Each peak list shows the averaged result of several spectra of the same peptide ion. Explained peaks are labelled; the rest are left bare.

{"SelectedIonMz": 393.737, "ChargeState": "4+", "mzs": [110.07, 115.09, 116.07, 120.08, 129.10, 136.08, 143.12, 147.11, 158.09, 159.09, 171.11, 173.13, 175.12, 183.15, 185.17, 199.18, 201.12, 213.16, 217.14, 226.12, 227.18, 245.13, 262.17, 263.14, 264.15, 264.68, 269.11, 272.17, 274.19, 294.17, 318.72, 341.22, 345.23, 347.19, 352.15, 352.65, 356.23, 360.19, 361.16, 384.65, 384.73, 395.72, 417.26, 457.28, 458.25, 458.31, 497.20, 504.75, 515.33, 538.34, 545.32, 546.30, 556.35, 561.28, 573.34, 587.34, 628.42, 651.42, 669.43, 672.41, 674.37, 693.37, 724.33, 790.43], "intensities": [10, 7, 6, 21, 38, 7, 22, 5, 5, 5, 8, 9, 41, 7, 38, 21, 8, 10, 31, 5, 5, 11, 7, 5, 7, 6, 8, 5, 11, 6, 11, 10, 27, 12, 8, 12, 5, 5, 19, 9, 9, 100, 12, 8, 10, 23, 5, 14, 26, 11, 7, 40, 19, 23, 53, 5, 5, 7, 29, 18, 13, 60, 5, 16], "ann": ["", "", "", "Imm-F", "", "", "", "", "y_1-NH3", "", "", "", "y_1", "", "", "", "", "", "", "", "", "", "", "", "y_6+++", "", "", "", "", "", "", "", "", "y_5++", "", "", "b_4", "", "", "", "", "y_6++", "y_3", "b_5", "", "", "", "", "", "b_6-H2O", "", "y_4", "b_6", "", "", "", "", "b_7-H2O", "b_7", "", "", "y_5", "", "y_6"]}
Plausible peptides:
1. GGIKTVLIPFENKR (secure, 99%)
Modifications: none; Molecular formula: C72H122N20O19; Explained intensity: 39%; Cleavages seen: 9 of 13; Source protein: Lon protease (lon, P0A9M0); Protein positions: 729-742; Species: Escherichia coli; Order not fixed by the main ion series: G1-K4, N12-K13

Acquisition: The biological material was derived from Escherichia coli. Peptides were fragmented with HCD.